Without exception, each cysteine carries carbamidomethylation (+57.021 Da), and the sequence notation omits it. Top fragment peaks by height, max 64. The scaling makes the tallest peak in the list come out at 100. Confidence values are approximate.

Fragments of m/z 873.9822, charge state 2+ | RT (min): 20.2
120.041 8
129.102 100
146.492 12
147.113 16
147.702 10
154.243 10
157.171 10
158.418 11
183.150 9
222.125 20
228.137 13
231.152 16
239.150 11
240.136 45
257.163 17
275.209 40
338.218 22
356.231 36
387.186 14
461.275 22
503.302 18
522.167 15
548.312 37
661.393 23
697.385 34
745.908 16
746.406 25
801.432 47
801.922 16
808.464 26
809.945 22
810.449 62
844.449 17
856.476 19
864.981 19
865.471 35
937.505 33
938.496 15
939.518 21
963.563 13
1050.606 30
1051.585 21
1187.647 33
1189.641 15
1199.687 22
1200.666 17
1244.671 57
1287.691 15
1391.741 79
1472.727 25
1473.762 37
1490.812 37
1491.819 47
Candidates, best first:
#1 KQVFGHLEFLSGEKK: 0.99
PTMs: none | Intensity explained: 72% | Protein's organism: Homo sapiens | Measured neutral mass: 1745.950 Da | Stretches of unproven order: G12-E13
What each peak is: y1+ +K (147.113), y2+ +K (275.209), y4+ +GE (461.275), y5+ +S (548.312), y6+ +L (661.393), y7+ +F (808.464), y8+ +E (937.505), y9+ +L (1050.606), y10+ +H (1187.647), y11+ +G (1244.671), y12+ +F (1391.741), y13+ +V (1490.812), y13++ (745.908), y14++ +Q (809.945), b2+ +KQ (257.163), b3+ +V (356.231), b4+ +F (503.302), b6+ +GH (697.385), b8+ +LE (939.518), y1-H2O+ (129.102), y13-NH3+ (1473.762), y14-NH3++ (801.432), b2-H2O+ (239.150), b2-NH3+ (240.136), b3-H2O+ (338.218), prec-H2O++ (864.981), prec-NH3++ (865.471), QV internal (228.137), y13++ M+1 (746.406), y13+ M+1 (1491.819)

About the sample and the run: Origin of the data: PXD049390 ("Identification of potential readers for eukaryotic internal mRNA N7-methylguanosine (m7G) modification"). Source species: Homo sapiens. Streptavidin bead pull-downs eluted in LDS buffer, short SDS-PAGE cut into 10 bands, in-gel trypsin digestion; nanoLC-MS/MS (NanoAcquity, Luna C18) on Orbitrap Fusion Lumos, data-dependent acquisition. Sample conditions: strain: HepG2; material: cell lysate; extract: biotinylated RNA probe streptavidin pull-down; fraction: gel band 05. Cleaved with trypsin. Mass spectrometer: Orbitrap Fusion Lumos.